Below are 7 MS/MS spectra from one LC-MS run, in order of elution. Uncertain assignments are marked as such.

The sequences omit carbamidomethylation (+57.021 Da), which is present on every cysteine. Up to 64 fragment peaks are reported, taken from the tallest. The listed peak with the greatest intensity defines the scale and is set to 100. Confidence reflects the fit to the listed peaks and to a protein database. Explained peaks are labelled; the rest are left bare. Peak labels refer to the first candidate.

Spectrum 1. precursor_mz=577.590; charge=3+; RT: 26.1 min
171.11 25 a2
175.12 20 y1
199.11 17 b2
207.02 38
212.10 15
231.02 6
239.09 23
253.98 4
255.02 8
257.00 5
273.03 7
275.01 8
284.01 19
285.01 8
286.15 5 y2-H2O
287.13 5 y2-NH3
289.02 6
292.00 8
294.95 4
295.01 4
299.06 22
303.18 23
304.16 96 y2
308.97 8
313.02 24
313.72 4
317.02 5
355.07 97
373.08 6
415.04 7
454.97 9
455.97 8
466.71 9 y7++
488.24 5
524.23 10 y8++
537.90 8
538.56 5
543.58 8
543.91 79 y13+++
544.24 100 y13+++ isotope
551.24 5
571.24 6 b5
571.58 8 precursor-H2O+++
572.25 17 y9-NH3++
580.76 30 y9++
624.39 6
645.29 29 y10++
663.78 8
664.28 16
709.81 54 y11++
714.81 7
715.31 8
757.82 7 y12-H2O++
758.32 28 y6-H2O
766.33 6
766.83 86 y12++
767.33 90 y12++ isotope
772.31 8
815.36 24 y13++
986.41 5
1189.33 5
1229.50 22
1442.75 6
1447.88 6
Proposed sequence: TPNEEIDRQNDDQ[+0.9840]R [70%]; or TPNEEIDRQ[+0.9840]NDDQR [15%]; or TPNEEIDRQN[+0.9840]DDQR [10%]
Positional isomers that this scan does not fully resolve.

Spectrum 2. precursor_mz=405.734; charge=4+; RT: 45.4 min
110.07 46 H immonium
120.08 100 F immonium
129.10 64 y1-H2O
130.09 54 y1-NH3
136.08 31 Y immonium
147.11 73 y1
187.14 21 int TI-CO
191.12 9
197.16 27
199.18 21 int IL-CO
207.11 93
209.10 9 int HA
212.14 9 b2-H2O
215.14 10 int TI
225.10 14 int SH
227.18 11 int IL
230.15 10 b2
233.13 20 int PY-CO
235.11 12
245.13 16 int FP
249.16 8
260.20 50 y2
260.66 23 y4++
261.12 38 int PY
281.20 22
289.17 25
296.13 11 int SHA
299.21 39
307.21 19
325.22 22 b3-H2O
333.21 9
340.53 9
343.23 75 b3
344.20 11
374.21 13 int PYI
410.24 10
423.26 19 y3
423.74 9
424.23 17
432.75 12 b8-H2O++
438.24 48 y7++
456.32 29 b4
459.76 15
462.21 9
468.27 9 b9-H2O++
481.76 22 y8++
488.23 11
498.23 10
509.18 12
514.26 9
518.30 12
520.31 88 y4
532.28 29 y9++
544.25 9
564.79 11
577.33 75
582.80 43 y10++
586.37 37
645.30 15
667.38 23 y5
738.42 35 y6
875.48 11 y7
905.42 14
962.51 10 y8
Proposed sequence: KTILTTSHAFPYIK [99%]

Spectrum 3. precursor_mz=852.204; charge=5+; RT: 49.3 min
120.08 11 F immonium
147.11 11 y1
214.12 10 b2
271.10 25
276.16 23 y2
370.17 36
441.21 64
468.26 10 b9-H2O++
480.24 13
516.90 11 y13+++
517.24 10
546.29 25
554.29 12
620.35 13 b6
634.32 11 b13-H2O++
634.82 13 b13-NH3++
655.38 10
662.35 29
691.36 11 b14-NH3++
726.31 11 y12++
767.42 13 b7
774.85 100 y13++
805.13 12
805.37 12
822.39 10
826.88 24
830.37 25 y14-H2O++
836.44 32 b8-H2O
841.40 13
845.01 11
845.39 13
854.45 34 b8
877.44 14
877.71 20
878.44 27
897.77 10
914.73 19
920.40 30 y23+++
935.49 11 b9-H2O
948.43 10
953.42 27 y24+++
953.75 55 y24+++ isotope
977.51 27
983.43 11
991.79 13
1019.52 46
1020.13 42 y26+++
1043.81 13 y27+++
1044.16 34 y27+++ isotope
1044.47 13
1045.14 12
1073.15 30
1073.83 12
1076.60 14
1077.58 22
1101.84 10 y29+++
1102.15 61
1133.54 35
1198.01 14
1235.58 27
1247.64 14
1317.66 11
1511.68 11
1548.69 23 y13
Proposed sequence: VNVHGIFSVSSASLVEVHKSEENEEPMETDQNAKEEEK selected as M+1 [85%]; or VNVHGIFSVSSASLVEVHKSEEN[+0.9840]EEPMETDQNAKEEEK [5%]

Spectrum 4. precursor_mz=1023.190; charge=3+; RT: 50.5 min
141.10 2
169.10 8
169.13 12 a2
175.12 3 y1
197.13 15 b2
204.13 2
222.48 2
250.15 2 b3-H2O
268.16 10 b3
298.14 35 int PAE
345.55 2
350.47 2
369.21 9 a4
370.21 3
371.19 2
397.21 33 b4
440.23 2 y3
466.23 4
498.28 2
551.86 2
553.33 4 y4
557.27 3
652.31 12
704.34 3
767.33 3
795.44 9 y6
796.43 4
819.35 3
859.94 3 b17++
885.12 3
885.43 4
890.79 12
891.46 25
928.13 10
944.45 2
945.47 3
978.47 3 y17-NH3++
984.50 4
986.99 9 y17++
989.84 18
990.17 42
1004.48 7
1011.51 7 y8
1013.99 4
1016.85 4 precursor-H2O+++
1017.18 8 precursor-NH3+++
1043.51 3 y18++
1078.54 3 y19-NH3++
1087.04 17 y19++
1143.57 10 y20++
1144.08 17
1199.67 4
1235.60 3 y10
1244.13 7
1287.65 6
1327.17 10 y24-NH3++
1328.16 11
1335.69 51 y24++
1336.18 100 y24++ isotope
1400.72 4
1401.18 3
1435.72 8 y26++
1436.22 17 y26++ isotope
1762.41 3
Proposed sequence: VPAEPSSLLSLSASHNQLSHTDLELHQR selected as M+1 [90%]

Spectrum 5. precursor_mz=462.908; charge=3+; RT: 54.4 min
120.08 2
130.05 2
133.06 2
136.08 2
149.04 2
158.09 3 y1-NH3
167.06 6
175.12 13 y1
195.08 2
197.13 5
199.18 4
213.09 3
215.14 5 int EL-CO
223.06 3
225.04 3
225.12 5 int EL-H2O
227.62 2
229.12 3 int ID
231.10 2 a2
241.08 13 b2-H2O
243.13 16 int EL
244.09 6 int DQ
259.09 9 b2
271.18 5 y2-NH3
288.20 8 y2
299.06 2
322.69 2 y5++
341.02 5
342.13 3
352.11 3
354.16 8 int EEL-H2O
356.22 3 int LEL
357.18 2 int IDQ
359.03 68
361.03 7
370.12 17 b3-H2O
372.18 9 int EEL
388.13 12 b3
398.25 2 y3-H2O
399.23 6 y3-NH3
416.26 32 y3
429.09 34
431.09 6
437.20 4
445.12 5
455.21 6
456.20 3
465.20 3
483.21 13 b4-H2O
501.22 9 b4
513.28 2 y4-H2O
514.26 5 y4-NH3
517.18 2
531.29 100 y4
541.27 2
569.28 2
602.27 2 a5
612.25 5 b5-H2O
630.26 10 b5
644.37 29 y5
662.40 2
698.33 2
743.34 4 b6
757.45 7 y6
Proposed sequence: EEELELIDQLR [99%]

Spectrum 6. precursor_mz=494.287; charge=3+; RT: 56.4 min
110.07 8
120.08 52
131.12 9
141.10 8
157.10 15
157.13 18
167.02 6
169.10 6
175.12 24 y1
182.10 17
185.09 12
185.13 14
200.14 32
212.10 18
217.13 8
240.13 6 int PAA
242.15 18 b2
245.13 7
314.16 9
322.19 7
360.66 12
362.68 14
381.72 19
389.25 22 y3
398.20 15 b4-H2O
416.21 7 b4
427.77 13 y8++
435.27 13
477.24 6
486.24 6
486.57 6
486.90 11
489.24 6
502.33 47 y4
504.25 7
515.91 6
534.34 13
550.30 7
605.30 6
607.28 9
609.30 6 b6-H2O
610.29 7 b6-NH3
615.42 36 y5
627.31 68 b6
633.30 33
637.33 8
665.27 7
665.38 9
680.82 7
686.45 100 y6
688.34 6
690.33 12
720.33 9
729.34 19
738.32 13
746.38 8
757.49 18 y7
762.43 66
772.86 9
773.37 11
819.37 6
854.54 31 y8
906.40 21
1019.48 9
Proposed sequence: LQSSPNPAALLTLR [99%]

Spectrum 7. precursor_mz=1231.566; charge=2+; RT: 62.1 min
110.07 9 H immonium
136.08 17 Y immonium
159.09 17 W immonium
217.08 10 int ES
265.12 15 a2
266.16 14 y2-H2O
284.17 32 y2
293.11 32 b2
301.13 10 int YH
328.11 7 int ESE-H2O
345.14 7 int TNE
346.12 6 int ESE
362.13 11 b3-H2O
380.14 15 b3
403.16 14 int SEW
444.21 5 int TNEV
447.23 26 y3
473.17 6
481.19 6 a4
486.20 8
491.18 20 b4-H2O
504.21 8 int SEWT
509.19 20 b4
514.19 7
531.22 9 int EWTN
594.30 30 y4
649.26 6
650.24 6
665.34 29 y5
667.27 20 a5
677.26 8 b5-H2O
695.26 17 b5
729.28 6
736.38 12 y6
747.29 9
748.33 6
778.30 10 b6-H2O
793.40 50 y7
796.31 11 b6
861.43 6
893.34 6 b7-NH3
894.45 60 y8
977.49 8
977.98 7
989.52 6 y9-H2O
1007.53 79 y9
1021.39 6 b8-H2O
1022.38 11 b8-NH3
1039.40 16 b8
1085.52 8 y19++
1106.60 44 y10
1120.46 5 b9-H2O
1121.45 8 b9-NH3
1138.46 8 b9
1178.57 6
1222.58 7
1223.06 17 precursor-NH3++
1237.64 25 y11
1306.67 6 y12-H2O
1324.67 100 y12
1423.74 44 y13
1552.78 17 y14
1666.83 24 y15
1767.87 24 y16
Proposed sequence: YESEWTNEVSMVLTGAAFYHK [99%]

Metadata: In terms of species, the sample is from Homo sapiens. Proteins were subjected to digestion with trypsin. Ion dissociation was performed by HCD.